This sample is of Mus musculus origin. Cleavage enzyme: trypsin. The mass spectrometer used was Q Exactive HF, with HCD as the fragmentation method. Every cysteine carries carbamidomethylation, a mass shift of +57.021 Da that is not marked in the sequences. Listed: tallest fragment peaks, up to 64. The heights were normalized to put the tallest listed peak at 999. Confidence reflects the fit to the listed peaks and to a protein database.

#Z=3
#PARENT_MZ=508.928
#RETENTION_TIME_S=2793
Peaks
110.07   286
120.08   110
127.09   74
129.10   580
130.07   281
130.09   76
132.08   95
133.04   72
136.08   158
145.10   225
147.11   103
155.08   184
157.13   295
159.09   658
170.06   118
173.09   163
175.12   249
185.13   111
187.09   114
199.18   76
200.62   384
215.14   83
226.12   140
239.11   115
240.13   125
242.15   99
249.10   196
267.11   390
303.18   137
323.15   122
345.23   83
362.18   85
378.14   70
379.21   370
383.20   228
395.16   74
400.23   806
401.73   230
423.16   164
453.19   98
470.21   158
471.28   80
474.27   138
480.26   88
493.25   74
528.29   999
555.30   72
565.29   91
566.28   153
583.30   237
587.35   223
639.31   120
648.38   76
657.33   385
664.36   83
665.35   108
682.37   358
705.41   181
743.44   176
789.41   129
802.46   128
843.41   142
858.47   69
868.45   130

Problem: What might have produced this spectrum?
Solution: QGHFIVWEGAPGAR
Reliability: 0.99

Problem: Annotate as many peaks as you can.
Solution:
110.07	imm(H)
120.08	imm(F)
127.09	PG-CO internal
155.08	PG internal
159.09	imm(W)
175.12	y1+
200.62	y4++
226.12	GAP internal
303.18	y3+
323.15	b3+
383.20	y4-NH3+
400.23	y4+
453.19	b4-NH3+
470.21	b4+
528.29	y6+
555.30	a5+
565.29	b5-H2O+
566.28	b5-NH3+
583.30	b5+
639.31	y7-H2O+
657.33	y7+
664.36	b6-H2O+
665.35	b6-NH3+
682.37	b6+
843.41	y8+
868.45	b7+

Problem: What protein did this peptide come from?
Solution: Obscurin (Obscn, A2AAJ9), residues 6848 to 6861.

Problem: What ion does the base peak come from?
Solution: Assignment for m/z 528.29: y6+, i.e. the last 6 residues (GAPGAR), charge 1+.

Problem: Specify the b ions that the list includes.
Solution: b3, b4, b5, b6 and b7.

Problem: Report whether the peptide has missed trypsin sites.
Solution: None were missed.